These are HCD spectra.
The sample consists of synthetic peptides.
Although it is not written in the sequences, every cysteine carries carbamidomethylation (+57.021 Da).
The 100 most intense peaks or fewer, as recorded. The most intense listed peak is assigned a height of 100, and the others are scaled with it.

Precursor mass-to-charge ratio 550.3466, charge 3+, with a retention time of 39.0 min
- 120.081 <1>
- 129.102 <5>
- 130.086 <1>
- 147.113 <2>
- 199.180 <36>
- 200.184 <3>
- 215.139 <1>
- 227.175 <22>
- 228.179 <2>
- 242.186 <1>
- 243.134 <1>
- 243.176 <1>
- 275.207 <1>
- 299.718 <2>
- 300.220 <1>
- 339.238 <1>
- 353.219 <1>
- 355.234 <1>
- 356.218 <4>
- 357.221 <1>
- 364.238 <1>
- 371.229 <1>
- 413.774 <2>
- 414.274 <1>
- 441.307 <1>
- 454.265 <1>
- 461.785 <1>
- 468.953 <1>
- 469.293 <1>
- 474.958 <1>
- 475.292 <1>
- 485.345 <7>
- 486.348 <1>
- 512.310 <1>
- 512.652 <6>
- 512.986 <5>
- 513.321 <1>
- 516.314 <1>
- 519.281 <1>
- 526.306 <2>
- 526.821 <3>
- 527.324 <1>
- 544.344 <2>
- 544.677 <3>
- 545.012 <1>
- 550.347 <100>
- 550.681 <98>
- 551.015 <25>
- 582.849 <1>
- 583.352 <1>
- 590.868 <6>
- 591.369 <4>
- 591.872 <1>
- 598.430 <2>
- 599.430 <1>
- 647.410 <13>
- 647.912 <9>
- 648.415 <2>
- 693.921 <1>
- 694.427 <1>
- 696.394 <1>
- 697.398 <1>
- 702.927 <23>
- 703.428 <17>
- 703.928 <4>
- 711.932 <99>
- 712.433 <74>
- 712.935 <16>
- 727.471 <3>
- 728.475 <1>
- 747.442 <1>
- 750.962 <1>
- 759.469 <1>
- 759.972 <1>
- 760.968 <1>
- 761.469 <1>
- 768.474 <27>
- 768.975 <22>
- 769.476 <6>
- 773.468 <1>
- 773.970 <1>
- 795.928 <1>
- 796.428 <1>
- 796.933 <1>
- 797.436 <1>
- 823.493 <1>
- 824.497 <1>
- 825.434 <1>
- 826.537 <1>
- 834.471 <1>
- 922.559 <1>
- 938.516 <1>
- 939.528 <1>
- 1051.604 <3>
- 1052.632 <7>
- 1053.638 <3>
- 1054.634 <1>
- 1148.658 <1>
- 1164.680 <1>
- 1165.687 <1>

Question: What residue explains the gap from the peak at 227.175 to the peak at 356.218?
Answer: The gap equals 129.043 and corresponds to glutamate (E), which has a residue mass of 129.043.

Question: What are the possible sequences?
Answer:
1. LLEIKPEVELPLKK (99%)

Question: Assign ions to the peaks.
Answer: 129.102 -> y(1)-H2O, 130.086 -> y(1)-NH3, 147.113 -> y(1), 199.180 -> a(2), 200.184 -> a(2) M+1, 215.139 -> internal LE-CO, 227.175 -> b(2), 228.179 -> b(2) M+1, 242.186 -> internal IK, 243.134 -> internal LE, 243.176 -> y(4)++, 275.207 -> y(2), 299.718 -> y(5)++, 300.220 -> y(5)++ M+1, 339.238 -> internal IKP, 353.219 -> internal EIK-H2O, 355.234 -> y(6)-H2O++, 356.218 -> b(3), 357.221 -> b(3) M+1, 364.238 -> y(6)++, 371.229 -> internal EIK, 413.774 -> y(7)++, 414.274 -> y(7)++ M+1, 454.265 -> internal KPEV, 461.785 -> b(8)++, 474.958 -> y(12)+++, 475.292 -> y(12)+++ M+1, 485.345 -> y(4), 486.348 -> y(4) M+1, 512.652 -> y(13)+++, 512.986 -> y(13)+++ M+1, 513.321 -> y(13)+++ M+2, 526.306 -> b(9)++, 526.821 -> y(9)++, 527.324 -> y(9)++ M+1, 544.344 -> precursor-H2O+++, 544.677 -> precursor-H2O+++ M+1, 545.012 -> precursor-H2O+++ M+2, 550.347 -> precursor+++, 550.681 -> precursor+++ M+1, 551.015 -> precursor+++ M+2, 582.849 -> b(10)++, 583.352 -> b(10)++ M+1, 590.868 -> y(10)++, 591.369 -> y(10)++ M+1, 591.872 -> y(10)++ M+2, 598.430 -> y(5), 599.430 -> y(5) M+1, 647.410 -> y(11)++, 647.912 -> y(11)++ M+1, 648.415 -> y(11)++ M+2, 702.927 -> y(12)-H2O++, 703.428 -> y(12)-H2O++ M+1, 703.928 -> y(12)-H2O++ M+2, 711.932 -> y(12)++, 712.433 -> y(12)++ M+1, 712.935 -> y(12)++ M+2, 727.471 -> y(6), 728.475 -> y(6) M+1, 759.469 -> y(13)-H2O++, 759.972 -> y(13)-H2O++ M+1, 768.474 -> y(13)++, 768.975 -> y(13)++ M+1, 769.476 -> y(13)++ M+2, 823.493 -> b(7), 824.497 -> b(7) M+1, 826.537 -> y(7), 922.559 -> b(8), 1051.604 -> b(9), 1052.632 -> y(9), 1053.638 -> y(9) M+1, 1054.634 -> y(9) M+2, 1164.680 -> b(10), 1165.687 -> b(10) M+1